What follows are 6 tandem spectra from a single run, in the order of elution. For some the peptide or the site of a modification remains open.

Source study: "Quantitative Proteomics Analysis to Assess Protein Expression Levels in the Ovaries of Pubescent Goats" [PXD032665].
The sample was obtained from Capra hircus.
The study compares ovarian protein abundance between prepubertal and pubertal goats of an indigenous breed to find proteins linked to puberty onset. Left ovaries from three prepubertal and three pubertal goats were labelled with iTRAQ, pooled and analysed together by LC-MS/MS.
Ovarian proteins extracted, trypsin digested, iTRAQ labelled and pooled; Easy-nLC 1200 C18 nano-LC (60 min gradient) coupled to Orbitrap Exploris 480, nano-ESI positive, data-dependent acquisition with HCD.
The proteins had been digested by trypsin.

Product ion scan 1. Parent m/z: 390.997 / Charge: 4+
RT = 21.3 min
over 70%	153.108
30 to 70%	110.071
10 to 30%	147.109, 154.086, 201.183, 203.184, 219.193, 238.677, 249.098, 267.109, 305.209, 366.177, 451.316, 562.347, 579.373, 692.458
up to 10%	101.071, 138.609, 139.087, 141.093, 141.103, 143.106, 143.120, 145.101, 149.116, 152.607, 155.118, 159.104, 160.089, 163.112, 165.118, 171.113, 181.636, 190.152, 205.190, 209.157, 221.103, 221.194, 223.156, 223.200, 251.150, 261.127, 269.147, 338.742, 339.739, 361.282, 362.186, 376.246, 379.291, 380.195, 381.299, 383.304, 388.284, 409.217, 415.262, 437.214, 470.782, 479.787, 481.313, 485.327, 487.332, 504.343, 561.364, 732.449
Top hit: K(itraq8)AVEHIQK(itraq8) 55%; or (itraq8)-KAVEHIQK(itraq8) 40%
Same sequence; the site is what is uncertain.
Measured neutral mass: 1559.959 Da
Interpreted peaks for the leading candidate: y1 at 451.316, y2 at 579.373, y3 at 692.458, y4++ at 415.262, y5++ at 479.787, b2 at 504.343, b4 at 732.449, y2-H2O at 561.364, y2-NH3 at 562.347, y5-H2O++ at 470.782, int. VEH at 366.177, int. AVEH at 437.214, imm Q at 101.071, imm H at 110.071, cleaved tag at 305.209

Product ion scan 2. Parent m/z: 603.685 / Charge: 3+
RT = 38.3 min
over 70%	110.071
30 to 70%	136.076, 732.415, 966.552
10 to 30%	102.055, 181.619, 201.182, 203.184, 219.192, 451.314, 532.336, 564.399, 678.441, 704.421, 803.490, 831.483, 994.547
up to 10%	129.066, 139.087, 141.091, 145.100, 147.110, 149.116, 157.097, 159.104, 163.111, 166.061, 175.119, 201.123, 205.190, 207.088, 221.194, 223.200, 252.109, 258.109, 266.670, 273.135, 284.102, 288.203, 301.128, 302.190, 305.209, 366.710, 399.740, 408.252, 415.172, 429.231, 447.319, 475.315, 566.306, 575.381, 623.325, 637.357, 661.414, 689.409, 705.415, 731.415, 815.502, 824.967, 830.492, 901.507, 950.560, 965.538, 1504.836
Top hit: unassigned
Measured neutral mass: 1808.033 Da

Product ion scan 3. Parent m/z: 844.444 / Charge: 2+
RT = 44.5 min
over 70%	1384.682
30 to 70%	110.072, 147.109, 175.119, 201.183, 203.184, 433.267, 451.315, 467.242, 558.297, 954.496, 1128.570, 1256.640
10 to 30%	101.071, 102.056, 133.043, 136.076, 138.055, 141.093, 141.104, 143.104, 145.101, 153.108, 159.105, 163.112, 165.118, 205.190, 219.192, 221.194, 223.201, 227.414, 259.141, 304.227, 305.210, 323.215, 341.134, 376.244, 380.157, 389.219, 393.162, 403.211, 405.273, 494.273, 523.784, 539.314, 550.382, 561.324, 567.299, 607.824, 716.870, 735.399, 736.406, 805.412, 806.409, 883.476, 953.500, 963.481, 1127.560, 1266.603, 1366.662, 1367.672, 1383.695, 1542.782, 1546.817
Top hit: (itraq8)-QQC(pam)AFIQFATR 70%; or another sequence or form 30%
Measured neutral mass: 1686.873 Da
Interpreted peaks: y1 at 175.119, y4 at 494.273, y6 at 735.399, y9 at 1127.560, b1 at 433.267, b2 at 561.324, b4 at 806.409, b5 at 953.500, y2-NH3 at 259.141, a1 at 405.273, imm Q at 101.071, cleaved tag at 305.210

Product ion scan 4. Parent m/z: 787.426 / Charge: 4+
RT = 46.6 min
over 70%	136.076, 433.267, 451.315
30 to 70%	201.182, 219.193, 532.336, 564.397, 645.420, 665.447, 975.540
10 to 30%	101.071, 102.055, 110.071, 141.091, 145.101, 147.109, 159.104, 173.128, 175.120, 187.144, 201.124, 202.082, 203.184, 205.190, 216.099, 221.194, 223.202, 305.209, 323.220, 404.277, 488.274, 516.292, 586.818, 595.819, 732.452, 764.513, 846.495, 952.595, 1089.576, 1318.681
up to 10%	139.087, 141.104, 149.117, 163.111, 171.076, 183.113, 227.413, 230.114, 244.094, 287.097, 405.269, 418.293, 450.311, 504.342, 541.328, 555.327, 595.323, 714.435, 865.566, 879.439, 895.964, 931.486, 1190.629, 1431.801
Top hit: (itraq8)-QVLSNENTQLNSNNGYLSTVTIK(itraq8) with an M+1 precursor 50%; or (itraq8)-QVLSNENTQLNSNN(deam)GYLSTVTIK(itraq8) 35%; or (itraq8)-QVLSNENTQLNSN(deam)NGYLSTVTIK(itraq8) 5%; or (itraq8)-QVLSNENTQLN(deam)SNNGYLSTVTIK(itraq8) 5%
Deamidation and a 13C precursor both add about 1 Da.
Source protein: Complement C3 (C3, Q2UVX4) | Organism: Bos taurus | Measured neutral mass: 3145.675 Da (M+1 peak)
Interpreted peaks for the leading candidate: y1 at 451.315, y2 at 564.397, y3 at 665.447, y4 at 764.513, y5 at 865.566, y6 at 952.595, b1 at 433.267, b2 at 532.336, b3 at 645.420, b4 at 732.452, b5 at 846.495, b6 at 975.540, b7 at 1089.576, b8 at 1190.629, b9 at 1318.681, b4-H2O at 714.435, a1 at 405.269, a2 at 504.342, int. LS-CO at 173.128, int. LS-H2O at 183.113, int. LS at 201.124, int. SN at 202.082, int. NT at 216.099, int. TQ at 230.114, int. NE at 244.094, imm Q at 101.071, imm E at 102.055, imm Y at 136.076, cleaved tag at 305.209

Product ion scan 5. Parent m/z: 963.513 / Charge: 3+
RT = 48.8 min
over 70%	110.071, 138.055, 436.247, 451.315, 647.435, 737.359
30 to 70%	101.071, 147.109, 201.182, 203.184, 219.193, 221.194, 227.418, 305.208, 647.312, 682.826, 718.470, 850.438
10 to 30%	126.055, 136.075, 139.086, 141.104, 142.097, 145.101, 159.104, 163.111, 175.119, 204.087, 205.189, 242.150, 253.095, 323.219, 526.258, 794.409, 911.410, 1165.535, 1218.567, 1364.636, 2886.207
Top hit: (itraq8)-MWDLNSNQAIQIAQHDAPVK(itraq8) with an M+1 precursor 85%; or another sequence or form 15%
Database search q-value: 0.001 | Source protein: Rae1 protein homolog (RAE1, A0A8C2NXI1) | Organism: Capra hircus | Measured neutral mass: 2887.517 Da (M+1 peak)
Interpreted peaks: y1 at 451.315, y3 at 647.435, y4 at 718.470, b1 at 436.247, b3 at 737.359, b4 at 850.438, b9 at 1364.636, imm Q at 101.071, imm H at 110.071, cleaved tag at 305.208

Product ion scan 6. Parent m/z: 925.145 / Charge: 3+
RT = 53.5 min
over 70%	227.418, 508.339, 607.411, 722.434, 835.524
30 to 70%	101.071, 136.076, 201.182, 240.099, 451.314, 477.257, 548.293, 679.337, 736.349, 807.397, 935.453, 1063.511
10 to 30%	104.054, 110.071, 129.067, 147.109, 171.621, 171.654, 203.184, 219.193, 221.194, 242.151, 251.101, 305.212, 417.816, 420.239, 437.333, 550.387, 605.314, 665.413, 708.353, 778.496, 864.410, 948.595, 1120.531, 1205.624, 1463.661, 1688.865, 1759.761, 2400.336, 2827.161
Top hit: (itraq8)-DQMQQQLNDYEQLLD(cam)VK(itraq8) 70%; or another sequence or form 30%
Measured neutral mass: 2772.413 Da
Interpreted peaks: y1 at 451.314, y2 at 550.387, y3 at 722.434, y4 at 835.524, y5 at 948.595, b1 at 420.239, b2 at 548.293, b3 at 679.337, b4 at 807.397, b5 at 935.453, b6 at 1063.511, imm Q at 101.071, imm M at 104.054, imm Y at 136.076, cleaved tag at 305.212